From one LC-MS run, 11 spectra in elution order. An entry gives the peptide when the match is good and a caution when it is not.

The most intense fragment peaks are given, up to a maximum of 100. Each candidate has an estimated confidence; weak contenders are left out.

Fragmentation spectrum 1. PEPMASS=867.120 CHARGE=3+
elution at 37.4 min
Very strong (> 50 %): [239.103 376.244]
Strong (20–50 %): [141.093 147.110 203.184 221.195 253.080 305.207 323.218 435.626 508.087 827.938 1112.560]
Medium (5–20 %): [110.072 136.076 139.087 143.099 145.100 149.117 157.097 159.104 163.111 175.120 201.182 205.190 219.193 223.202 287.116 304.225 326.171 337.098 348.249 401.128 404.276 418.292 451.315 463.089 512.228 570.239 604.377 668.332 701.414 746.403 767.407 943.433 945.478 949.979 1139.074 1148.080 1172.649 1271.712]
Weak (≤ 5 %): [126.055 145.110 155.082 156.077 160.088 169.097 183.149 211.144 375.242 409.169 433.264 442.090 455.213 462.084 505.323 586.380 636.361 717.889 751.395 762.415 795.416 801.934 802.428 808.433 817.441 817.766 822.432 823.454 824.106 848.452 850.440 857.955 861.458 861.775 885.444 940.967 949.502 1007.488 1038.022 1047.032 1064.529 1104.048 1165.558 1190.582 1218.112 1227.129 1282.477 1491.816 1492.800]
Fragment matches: no assignments
Best candidate: no reliable match
Precursor neutral mass: 2598.338 Da

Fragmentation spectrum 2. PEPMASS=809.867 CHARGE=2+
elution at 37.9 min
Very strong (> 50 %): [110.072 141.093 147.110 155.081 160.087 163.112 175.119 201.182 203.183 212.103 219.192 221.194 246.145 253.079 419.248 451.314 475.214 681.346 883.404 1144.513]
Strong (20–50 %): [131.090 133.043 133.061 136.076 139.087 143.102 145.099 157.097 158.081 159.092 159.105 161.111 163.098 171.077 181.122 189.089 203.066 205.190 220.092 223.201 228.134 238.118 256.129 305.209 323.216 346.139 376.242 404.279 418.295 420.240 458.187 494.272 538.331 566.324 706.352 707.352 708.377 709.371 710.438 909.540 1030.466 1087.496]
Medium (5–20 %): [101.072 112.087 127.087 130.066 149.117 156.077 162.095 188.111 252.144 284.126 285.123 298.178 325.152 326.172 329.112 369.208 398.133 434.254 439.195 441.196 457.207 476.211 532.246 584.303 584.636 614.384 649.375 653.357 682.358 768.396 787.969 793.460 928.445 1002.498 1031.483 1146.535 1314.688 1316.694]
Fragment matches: {"883.404": "b5", "1144.513": "b8", "419.248": "b1", "681.346": "b3", "475.214": "y5", "1087.496": "b7", "203.066": "y2-NH3", "220.092": "y2", "133.061": "y1", "1030.466": "b6", "566.324": "b2", "458.187": "y5-NH3", "538.331": "a2", "457.207": "y5-H2O", "532.246": "y6", "653.357": "a3", "768.396": "b4"}
Best candidate: [+304.2054]-NFDSDFGGPGTSN
Match probability: 0.99
Other candidates: none in contention
Calculated monoisotopic mass: 1617.7214 Da; Share of listed intensity explained: 20%; From protein: Carboxypeptidase A2-like (C7M84_015306, A0A423U9K3); Taxon: Penaeus vannamei; Precursor neutral mass: 1617.719 Da; Stretches of unproven order: P9-T11

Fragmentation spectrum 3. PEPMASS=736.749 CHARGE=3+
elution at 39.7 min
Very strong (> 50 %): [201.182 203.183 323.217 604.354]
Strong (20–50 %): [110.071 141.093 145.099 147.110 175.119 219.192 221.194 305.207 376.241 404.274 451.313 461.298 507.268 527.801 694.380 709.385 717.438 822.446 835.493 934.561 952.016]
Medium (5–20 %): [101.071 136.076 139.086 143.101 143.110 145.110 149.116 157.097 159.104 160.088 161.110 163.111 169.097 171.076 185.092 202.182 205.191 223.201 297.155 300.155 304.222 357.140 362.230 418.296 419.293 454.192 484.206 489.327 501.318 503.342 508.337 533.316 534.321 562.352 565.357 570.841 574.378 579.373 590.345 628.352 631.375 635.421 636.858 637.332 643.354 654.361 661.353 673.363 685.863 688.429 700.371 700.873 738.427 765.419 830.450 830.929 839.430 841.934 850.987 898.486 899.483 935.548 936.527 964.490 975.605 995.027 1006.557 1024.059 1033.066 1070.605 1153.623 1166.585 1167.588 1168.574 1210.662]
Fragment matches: {"175.119": "y1", "527.801": "b4++", "822.446": "y7", "952.016": "b12-NH3++", "507.268": "b2", "1153.623": "y10", "935.548": "y8", "628.352": "b6-NH3++", "636.858": "b6++", "899.483": "y13-H2O++", "136.076": "immonium Y", "101.071": "immonium Q", "1006.557": "y9", "765.419": "y6", "850.987": "y12++"}
Best candidate: [+304.2054]-SDK[+304.2054]DFAIGSYQVIR via the M+1 peak
Match probability: 0.75
Other candidates: none in contention
Precursor neutral mass: 2207.225 Da (M+1 peak)

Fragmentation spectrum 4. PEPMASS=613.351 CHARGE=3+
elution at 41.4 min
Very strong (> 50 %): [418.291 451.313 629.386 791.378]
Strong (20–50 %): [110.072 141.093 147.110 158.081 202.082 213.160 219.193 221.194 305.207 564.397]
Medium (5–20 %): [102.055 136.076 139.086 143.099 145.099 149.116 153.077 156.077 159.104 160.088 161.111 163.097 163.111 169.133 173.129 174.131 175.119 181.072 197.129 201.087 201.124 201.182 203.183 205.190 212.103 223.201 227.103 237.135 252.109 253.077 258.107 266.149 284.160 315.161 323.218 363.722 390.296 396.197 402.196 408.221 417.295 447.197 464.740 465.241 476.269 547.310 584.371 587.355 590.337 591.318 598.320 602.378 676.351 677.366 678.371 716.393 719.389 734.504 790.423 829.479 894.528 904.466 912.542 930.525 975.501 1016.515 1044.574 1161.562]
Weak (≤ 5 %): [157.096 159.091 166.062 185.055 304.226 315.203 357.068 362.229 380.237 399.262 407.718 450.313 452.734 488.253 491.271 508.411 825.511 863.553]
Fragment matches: {"451.313": "y1", "791.378": "b5", "564.397": "y2", "904.466": "b6", "1161.562": "b9", "102.055": "immonium E", "734.504": "y4", "975.501": "b7", "547.310": "b3", "476.269": "b2", "676.351": "b4", "362.229": "b1", "863.553": "y5"}
Best candidate: [+304.2054]-GNAEDIAEGIIK[+304.2054]
Match probability: 0.99
Other candidates: none in contention
Calculated monoisotopic mass: 1837.0407 Da; Share of listed intensity explained: 19%; From protein: Uncharacterized protein (C7M84_022289, A0A3R7MS62); Taxon: Penaeus vannamei; Precursor neutral mass: 1837.031 Da; Stretches of unproven order: none

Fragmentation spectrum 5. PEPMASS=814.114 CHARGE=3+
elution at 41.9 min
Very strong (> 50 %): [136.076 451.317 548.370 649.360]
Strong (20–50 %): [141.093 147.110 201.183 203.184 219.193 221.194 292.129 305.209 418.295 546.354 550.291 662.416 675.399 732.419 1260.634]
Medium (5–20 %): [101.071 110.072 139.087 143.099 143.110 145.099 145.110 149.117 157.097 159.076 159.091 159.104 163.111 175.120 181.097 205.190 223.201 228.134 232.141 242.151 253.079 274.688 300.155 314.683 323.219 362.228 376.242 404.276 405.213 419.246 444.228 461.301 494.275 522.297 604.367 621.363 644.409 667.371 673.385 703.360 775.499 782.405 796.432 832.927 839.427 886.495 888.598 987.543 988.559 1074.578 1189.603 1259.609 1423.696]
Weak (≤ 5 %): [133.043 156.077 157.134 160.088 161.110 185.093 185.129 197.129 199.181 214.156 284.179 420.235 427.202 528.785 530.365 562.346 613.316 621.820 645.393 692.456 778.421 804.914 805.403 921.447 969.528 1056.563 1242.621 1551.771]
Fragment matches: {"548.370": "y2", "136.076": "immonium Y", "451.317": "y1", "418.295": "b1", "662.416": "y3", "732.419": "b4", "675.399": "b3", "1260.634": "b10", "546.354": "b2", "775.499": "y4", "274.688": "y2++", "987.543": "b7", "101.071": "immonium Q", "1189.603": "b9", "888.598": "y5", "886.495": "b6", "1074.578": "b8", "405.213": "int YQL", "1423.696": "b11", "1056.563": "b8-H2O", "1242.621": "b10-H2O", "530.365": "y2-H2O", "645.393": "y3-NH3", "1551.771": "b12", "969.528": "b7-H2O"}
Best candidate: [+304.2054]-LQEGPGTSN[+0.9840]AYQLINPK[+304.2054] via the M+1 peak
Match probability: 0.90
Other candidates: none in contention
Calculated monoisotopic mass: 2438.3267 Da; Share of listed intensity explained: 39%; From protein: Copine-3 (C7M84_000855, A0A423TVC8); Taxon: Penaeus vannamei; Precursor neutral mass: 2439.320 Da (M+1 peak); Stretches of unproven order: P5-G6

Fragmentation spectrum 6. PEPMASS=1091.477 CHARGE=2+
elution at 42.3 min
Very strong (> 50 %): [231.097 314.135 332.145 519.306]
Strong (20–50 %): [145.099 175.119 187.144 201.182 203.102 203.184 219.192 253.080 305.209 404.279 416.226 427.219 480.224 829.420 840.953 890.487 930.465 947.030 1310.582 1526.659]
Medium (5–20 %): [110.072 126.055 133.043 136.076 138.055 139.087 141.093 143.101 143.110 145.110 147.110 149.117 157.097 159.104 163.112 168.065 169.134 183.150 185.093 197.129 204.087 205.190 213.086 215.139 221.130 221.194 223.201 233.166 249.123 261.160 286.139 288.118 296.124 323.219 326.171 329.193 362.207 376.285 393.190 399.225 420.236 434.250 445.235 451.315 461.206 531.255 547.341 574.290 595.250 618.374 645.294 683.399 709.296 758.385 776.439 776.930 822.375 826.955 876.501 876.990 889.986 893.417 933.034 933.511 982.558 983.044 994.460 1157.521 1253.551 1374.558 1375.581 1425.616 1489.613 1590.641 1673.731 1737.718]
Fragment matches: {"314.135": "b3-H2O", "332.145": "b3", "231.097": "b2", "416.226": "y4-CH4SO", "427.219": "b4-H2O", "1310.582": "y12-CH4SO", "175.119": "y1", "480.224": "y4", "203.102": "a2", "1526.659": "y14-CH4SO", "930.465": "y9-CH4SO", "829.420": "y8-CH4SO", "709.296": "y6", "645.294": "y6-CH4SO", "136.076": "immonium Y", "994.460": "y9", "893.417": "y8", "822.375": "y7", "213.086": "b2-H2O", "445.235": "b4", "1253.551": "y11-CH4SO", "1374.558": "y12", "595.250": "y5", "1157.521": "y10", "1590.641": "y14", "133.043": "immonium C(cam)", "362.207": "int TIF", "1737.718": "y15", "1489.613": "y13", "574.290": "b5-H2O", "531.255": "y5-CH4SO", "393.190": "y3", "329.193": "y3-CH4SO"}
Best candidate: TETIFTDGC[+57.0215]YTALNDSAM[+15.9949]R
Match probability: 0.99
Other candidates: none in contention
Calculated monoisotopic mass: 2180.9354 Da; Share of listed intensity explained: 41%; Precursor neutral mass: 2180.939 Da; Stretches of unproven order: T1-E2, G8-C9, A17-M18

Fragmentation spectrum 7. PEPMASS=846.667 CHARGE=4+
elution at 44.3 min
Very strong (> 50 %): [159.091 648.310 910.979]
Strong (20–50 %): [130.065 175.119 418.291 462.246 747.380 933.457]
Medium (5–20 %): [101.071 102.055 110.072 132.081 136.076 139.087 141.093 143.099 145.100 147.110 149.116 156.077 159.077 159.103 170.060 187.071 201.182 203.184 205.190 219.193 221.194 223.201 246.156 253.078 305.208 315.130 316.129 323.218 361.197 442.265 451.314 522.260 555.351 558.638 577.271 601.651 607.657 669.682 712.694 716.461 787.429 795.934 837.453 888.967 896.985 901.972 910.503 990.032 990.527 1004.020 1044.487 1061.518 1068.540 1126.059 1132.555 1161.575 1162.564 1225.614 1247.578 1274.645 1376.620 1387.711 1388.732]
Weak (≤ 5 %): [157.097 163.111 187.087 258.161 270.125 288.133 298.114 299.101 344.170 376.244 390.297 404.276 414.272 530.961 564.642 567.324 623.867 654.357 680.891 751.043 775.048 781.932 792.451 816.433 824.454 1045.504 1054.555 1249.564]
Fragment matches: {"159.091": "immonium W", "910.979": "b14++", "648.310": "y5", "747.380": "y6", "933.457": "y7", "462.246": "y3", "175.119": "y1", "1061.518": "y8", "1068.540": "b16++", "795.934": "b12++", "442.265": "b1", "1247.578": "y10", "837.453": "b13-H2O++", "110.072": "immonium H", "577.271": "y4", "1004.020": "b15++", "101.071": "immonium Q", "159.077": "int GT", "522.260": "y8-H2O++", "1161.575": "b18++", "102.055": "immonium E", "787.429": "b12-NH3++", "315.130": "int N[+0.9840]AQ", "316.129": "int EW", "901.972": "b14-H2O++", "1126.059": "b17++", "607.657": "b14+++", "669.682": "b15+++", "361.197": "y2", "712.694": "b16+++", "1044.487": "y8-NH3", "1376.620": "y11", "1132.555": "y9", "555.351": "b2", "187.071": "int N[+0.9840]A", "1225.614": "b19++", "564.642": "b13+++", "270.125": "int TW-H2O", "344.170": "y2-NH3", "567.324": "b7++", "751.043": "b17+++", "530.961": "b12+++", "623.867": "b8++", "288.133": "int TW", "414.272": "a1", "680.891": "b10++"}
Best candidate: [+304.2054]-HLTSRPHLGGTETEWEN[+0.9840]AQWVADTWR via the M+1 peak
Match probability: 0.90
Other candidates: none in contention
Calculated monoisotopic mass: 3381.6434 Da; Share of listed intensity explained: 60%; From protein: glutamate carboxypeptidase II (C7M84_003149, A0A423TNU3); Taxon: Penaeus vannamei; Precursor neutral mass: 3382.639 Da (M+1 peak); Stretches of unproven order: T3-H7, T11-E12

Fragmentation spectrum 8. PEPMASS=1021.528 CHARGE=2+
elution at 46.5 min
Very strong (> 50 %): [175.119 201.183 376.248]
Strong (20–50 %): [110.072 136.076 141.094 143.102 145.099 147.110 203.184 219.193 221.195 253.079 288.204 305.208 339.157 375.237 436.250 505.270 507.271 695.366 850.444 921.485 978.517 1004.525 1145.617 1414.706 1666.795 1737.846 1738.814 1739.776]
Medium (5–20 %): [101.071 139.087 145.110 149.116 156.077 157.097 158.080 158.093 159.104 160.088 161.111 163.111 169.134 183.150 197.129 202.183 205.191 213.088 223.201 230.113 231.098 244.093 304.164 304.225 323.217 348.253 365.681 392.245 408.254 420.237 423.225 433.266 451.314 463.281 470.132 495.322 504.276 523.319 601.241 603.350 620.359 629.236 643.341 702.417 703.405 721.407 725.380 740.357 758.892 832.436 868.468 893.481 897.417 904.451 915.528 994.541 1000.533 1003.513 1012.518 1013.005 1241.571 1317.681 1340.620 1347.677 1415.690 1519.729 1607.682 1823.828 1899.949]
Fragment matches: {"376.248": "b1", "175.119": "y1", "375.237": "y3", "1145.617": "y10", "695.366": "b4", "288.204": "y2", "1666.795": "y15", "1347.677": "y12", "523.319": "b2", "1519.729": "y14", "702.417": "y6", "1013.005": "parent-NH3++", "348.253": "a1", "504.276": "y4", "495.322": "a2", "1012.518": "parent-H2O++", "603.350": "y5", "915.528": "y8", "158.093": "y1-NH3", "1241.571": "b9", "1340.620": "b10"}
Best candidate: [+304.2054]-AFGDSDTENVVVESLR
Match probability: 0.99
Other candidates: none in contention
Calculated monoisotopic mass: 2041.0271 Da; Share of listed intensity explained: 26%; From protein: Dystroglycan 1 (C7M84_010936, A0A3R7M210); Taxon: Penaeus vannamei; Precursor neutral mass: 2041.041 Da; Stretches of unproven order: G3-D4, S5-D6, T7-E8

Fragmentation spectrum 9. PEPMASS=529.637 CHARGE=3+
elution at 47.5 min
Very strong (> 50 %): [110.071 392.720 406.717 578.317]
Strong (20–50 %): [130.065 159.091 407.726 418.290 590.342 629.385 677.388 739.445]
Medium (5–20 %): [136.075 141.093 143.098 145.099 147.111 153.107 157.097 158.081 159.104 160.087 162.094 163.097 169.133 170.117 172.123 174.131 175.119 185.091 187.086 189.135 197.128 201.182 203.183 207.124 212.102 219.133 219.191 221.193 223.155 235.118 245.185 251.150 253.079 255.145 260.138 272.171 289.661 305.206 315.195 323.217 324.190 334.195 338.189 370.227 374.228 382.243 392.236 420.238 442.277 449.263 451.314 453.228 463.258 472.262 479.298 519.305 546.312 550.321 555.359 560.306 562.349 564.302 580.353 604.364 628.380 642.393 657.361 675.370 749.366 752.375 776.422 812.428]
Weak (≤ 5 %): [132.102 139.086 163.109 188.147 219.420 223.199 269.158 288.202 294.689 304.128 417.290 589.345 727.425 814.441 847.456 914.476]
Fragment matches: {"159.091": "immonium W", "739.445": "y7", "590.342": "b3", "420.238": "b1", "519.305": "b2", "175.119": "y1", "642.393": "y6", "442.277": "y4", "255.145": "y2-NH3", "555.359": "y5", "776.422": "b4", "370.227": "y7++", "272.171": "y2", "562.349": "a3", "847.456": "b5"}
Best candidate: [+304.2054]-DVAWAPSIGLPR via the M+1 peak
Match probability: 0.99
Other candidates: none in contention
Calculated monoisotopic mass: 1584.8931 Da; Share of listed intensity explained: 17%; From protein: Protein SEC13 homolog (C7M84_022506, A0A423U6J3); Taxon: Penaeus vannamei; Precursor neutral mass: 1585.889 Da (M+1 peak); Stretches of unproven order: G9-L10

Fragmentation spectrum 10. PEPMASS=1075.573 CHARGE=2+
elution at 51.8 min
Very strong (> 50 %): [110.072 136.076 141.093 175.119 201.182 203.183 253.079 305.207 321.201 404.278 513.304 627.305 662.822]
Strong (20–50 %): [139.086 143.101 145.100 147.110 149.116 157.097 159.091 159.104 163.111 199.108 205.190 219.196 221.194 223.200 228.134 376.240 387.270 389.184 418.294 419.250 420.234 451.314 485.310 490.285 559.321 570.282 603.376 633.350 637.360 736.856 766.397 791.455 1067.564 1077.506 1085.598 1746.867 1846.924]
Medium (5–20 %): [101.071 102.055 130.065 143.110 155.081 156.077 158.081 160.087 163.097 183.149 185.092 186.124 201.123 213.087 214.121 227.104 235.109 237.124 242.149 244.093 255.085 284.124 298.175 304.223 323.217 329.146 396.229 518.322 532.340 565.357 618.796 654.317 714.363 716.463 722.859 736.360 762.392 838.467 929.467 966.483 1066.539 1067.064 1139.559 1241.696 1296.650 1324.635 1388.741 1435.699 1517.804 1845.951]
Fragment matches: {"404.278": "b1", "175.119": "y1", "387.270": "y3", "633.350": "b3", "1067.564": "y10-H2O", "559.321": "y5", "1085.598": "y10", "1746.867": "y16", "1067.064": "parent-NH3++", "966.483": "b6", "762.392": "b4", "1517.804": "y14", "1241.696": "y12", "101.071": "immonium Q", "1388.741": "y13", "518.322": "b2", "102.055": "immonium E"}
Best candidate: [+304.2054]-VNDEFGVGVQIEGN[+0.9840]VLR
Match probability: 0.98
Other candidates: none in contention
Calculated monoisotopic mass: 2149.1322 Da; Share of listed intensity explained: 17%; From protein: Putative basement membrane-specific heparan sulfate proteoglycan core protein isoform X11 (C7M84_005268, A0A3R7SUV3); Taxon: Penaeus vannamei; Precursor neutral mass: 2149.131 Da; Stretches of unproven order: G8-E12, G13-N14, V15-L16

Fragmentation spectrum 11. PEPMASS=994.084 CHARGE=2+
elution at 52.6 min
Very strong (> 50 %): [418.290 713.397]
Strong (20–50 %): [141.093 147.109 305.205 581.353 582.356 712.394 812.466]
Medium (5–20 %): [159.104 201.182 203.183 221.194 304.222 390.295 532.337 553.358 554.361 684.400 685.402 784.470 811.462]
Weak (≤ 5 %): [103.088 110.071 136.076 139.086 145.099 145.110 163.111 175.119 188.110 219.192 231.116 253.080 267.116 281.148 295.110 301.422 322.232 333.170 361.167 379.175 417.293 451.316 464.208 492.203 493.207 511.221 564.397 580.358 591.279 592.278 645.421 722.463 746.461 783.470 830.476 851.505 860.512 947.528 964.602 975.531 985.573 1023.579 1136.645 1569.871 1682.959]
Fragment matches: {"418.290": "b1", "390.295": "a1", "532.337": "b2", "136.076": "immonium Y", "645.421": "b3", "722.463": "y4", "1023.579": "b6", "851.505": "y5", "860.512": "b5", "746.461": "b4", "564.397": "y2", "964.602": "y6", "985.573": "parent-NH3++", "1569.871": "y11", "1136.645": "b7"}
Best candidate: [+304.2054]-INITNYIEGTK[+304.2054]L
Match probability: 0.99
Other candidates: none in contention
Calculated monoisotopic mass: 1986.1611 Da; Share of listed intensity explained: 23%; From protein: Putative cytosolic non-specific dipeptidase (C7M84_014210, A0A3R7PII9); Taxon: Penaeus vannamei; Precursor neutral mass: 1986.153 Da; Stretches of unproven order: G9-T10, K11-L12

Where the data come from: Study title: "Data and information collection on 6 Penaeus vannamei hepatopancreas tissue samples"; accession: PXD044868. The material is from Penaeus vannamei. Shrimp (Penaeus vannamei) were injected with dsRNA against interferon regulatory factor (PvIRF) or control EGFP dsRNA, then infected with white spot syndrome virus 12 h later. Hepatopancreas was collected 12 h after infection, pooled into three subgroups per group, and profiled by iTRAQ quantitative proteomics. Sample conditions: material: hepatopancreas; treatment: white spot syndrome virus infection; time: 12 h post infection. The protein sample was treated with trypsin for digestion. Source instrument: Q Exactive HF.